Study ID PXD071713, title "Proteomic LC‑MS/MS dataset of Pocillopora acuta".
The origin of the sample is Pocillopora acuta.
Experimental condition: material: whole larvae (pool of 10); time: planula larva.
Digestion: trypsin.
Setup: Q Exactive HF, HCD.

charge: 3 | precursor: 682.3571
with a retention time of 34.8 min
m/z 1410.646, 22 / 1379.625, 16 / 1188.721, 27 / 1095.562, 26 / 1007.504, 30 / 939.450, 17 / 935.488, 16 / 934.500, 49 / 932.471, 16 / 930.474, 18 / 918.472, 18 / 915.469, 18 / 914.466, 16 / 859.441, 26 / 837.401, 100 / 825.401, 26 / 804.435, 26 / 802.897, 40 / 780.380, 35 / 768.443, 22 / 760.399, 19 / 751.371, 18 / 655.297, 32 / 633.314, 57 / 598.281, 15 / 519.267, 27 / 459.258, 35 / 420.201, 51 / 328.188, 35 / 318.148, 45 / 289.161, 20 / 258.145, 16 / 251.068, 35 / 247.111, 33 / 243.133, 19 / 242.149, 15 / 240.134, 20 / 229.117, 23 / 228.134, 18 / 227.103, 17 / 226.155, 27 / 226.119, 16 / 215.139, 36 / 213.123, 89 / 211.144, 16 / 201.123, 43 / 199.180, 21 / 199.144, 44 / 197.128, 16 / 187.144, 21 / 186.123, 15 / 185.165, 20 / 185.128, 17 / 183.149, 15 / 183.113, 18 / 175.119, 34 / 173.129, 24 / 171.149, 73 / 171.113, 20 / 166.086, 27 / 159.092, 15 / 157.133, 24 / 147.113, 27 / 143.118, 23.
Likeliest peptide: VVELPKNEEGLGFNVMGGR
Probability: 0.99
Close rivals: none
Modifications: none | Precursor error: +4.1 ppm | Explained intensity: 37% | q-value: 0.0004
Assignments:
* 171.149 = a2+
* 175.119 = y1+
* 199.144 = b2+
* 228.134 = internal GLG
* 289.161 = y3+
* 328.188 = b3+
* 420.201 = y4+
* 519.267 = y5+
* 598.281 = internal PKNEE
* 633.314 = y6+
* 780.380 = y7+
* 802.897 = y15++
* 804.435 = b15-H2O++
* 837.401 = y8+
* 859.441 = y16++
* 1007.504 = y10+
* 1095.562 = b10+
* 1379.625 = y13+